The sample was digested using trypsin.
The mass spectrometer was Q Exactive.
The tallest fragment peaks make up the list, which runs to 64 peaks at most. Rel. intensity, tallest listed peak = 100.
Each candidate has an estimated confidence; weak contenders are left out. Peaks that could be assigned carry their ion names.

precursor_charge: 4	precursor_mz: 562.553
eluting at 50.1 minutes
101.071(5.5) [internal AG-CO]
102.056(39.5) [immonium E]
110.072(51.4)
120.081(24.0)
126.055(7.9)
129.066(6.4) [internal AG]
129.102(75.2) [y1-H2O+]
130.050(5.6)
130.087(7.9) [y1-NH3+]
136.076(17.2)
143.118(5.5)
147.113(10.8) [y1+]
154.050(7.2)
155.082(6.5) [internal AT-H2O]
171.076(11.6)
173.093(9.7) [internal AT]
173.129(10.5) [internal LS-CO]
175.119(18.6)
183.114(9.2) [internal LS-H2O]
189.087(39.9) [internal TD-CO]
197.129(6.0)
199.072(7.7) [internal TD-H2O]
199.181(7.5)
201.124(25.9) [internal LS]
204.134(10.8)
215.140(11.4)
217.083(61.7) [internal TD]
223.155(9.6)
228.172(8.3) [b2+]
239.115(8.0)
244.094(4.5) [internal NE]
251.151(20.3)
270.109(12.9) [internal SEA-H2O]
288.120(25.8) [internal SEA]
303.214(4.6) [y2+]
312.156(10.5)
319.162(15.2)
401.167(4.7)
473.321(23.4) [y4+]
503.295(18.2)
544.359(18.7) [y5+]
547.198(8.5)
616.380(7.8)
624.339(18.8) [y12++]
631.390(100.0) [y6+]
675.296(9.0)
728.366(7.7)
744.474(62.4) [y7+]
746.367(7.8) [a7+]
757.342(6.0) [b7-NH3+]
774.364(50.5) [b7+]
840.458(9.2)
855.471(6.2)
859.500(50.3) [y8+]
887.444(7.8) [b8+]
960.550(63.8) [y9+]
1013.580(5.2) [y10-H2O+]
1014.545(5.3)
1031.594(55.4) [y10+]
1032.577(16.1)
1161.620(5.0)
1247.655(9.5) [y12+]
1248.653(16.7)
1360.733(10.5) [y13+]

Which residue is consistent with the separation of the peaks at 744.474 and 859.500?
The peaks are 115.026 apart, matching aspartate (D) with residue mass 115.027.

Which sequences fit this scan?
VKTDSNEILSEATDISAGIRK - very strong

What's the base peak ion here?
m/z 631.390 represents y6+, namely the last 6 residues (SAGIRK), charge 1+.

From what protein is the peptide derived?
Methyl-accepting transducer domain-containing protein (HMPREF9195_01972, A0AA87NPC6, Treponema medium), residues 619 to 639.